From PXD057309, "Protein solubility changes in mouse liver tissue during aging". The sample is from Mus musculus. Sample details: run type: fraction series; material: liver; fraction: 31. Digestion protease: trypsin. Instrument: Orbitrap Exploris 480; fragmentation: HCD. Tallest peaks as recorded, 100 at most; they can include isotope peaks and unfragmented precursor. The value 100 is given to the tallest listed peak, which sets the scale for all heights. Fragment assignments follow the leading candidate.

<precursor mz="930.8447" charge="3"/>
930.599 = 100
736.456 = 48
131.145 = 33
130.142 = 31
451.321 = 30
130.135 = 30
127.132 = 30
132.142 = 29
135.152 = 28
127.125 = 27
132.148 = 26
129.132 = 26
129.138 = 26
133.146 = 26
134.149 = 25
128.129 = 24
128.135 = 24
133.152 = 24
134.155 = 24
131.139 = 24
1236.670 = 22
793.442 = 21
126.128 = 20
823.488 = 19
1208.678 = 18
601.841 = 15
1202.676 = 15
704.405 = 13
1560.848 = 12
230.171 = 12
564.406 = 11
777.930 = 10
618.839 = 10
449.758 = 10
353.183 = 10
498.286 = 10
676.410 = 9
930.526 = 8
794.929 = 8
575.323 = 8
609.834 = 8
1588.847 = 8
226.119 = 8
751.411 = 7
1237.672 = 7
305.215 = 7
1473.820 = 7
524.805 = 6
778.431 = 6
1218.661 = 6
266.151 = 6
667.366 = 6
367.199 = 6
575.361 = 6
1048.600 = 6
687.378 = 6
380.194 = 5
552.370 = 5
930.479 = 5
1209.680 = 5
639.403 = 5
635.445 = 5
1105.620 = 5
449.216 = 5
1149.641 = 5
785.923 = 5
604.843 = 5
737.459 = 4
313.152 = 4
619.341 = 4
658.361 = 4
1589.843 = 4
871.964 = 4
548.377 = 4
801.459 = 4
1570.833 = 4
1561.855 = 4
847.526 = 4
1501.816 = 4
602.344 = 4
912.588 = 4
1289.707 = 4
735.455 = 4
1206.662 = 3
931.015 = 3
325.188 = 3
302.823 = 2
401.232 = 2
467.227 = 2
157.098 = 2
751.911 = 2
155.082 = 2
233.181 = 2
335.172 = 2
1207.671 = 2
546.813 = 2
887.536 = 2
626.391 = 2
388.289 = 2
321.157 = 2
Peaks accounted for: 451.321 -> y1, 552.370 -> y2, 639.403 -> y3, 736.456 -> y4, 823.488 -> y5, 1048.600 -> y7, 524.805 -> y7++, 1105.620 -> y8, 1202.676 -> y9, 601.841 -> y9++, 1289.707 -> y10, 777.930 -> y13++, 575.361 -> b2, 704.405 -> b3, 801.459 -> b4, 401.232 -> b4++, 449.758 -> b5++, 498.286 -> b6++, 546.813 -> b7++, 1149.641 -> b8, 575.323 -> b8++, 1236.670 -> b9, 618.839 -> b9++, 667.366 -> b10++, 1501.816 -> b12, 751.411 -> b12++, 1588.847 -> b13, 794.929 -> b13++, 871.964 -> b15++, 687.378 -> b3-NH3, 1218.661 -> b9-H2O, 609.834 -> b9-H2O++, 658.361 -> b10-H2O++, 1570.833 -> b13-H2O, 785.923 -> b13-H2O++, 676.410 -> a3, 1208.678 -> a9, 1473.820 -> a12, 1560.848 -> a13, 155.082 -> PG internal, 226.119 -> PQ internal, 266.151 -> PPA internal, 313.152 -> PQS internal, 353.183 -> SPPA internal, 380.194 -> PGPQ internal, 467.227 -> PGPQS internal, 305.215 -> intact tag, 126.128 -> tag reporter, 127.125 -> tag reporter, 127.132 -> tag reporter, 128.129 -> tag reporter, 128.135 -> tag reporter, 129.132 -> tag reporter, 129.138 -> tag reporter, 130.135 -> tag reporter, 130.142 -> tag reporter, 131.139 -> tag reporter, 131.145 -> tag reporter, 132.142 -> tag reporter, 132.148 -> tag reporter, 133.146 -> tag reporter, 133.152 -> tag reporter, 134.149 -> tag reporter, 134.155 -> tag reporter, 135.152 -> tag reporter, 602.344 -> y9++ isotope, 619.341 -> b9++ isotope, 737.459 -> y4 isotope, 751.911 -> b12++ isotope, 778.431 -> y13++ isotope, 1209.680 -> a9 isotope, 1237.672 -> b9 isotope, 1561.855 -> a13 isotope, 1589.843 -> b13 isotope
ID: (tmtpro)-NREPPPPGSPPASPGPQSPSTK(tmtpro) [99%]
Modified residues: a TMTpro tag on the N-terminus and a TMTpro tag on K22
Monoisotopic mass: 2789.4957 Da
Intensity explained: 81%
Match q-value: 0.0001
Organism: Mus musculus
Stretches of unproven order: N1-R2, P11-A12, P16-Q17